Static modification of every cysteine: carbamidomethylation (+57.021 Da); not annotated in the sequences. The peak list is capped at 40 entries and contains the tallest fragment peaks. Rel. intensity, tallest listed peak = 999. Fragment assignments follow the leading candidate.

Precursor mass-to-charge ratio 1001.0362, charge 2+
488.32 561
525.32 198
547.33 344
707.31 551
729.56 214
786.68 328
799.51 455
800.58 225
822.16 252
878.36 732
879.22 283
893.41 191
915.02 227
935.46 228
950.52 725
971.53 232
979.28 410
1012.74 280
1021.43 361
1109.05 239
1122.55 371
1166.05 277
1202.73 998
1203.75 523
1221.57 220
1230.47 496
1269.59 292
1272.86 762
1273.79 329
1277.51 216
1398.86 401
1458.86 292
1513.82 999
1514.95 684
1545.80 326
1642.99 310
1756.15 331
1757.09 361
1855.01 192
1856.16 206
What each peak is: [(488.32, "y4"), (799.51, "y7"), (1012.74, "y9"), (1272.86, "y11"), (1458.86, "y13"), (786.68, "y14++"), (915.02, "y16++"), (950.52, "y17++"), (729.56, "b7"), (1202.73, "b11"), (1398.86, "b13"), (1513.82, "b14"), (1642.99, "b15"), (822.16, "b15++"), (1855.01, "b17"), (525.32, "b5-H2O"), (971.53, "b9-H2O"), (800.58, "y7 13C"), (1203.75, "b11 13C"), (1273.79, "y11 13C"), (1514.95, "b14 13C"), (1856.16, "b17 13C")]
Top hit: TAQELADFLGRPVDEIVK
Chance of being right: 99%
Modified residues: none
Precursor mass error: -0.0 ppm
Bonds covered: 11 of 17
Measured neutral mass: 2000.058 Da
Stretches of unproven order: Q3-E4, A6-D7, F8-L9, G10-R11, P12-V13, I16-V17

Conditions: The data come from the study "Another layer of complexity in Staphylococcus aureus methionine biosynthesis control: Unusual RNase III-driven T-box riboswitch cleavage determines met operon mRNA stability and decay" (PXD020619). Species of origin: Staphylococcus aureus subsp. aureus str. Newman. Experimental condition: strain: Newman; material: cells; medium: chemically defined medium without methionine; treatment: methionine addition after methionine deprivation; dose: 10 mM methionine. Proteolytic enzyme: trypsin. MS2 resolution: low (0.5 m/z tolerance).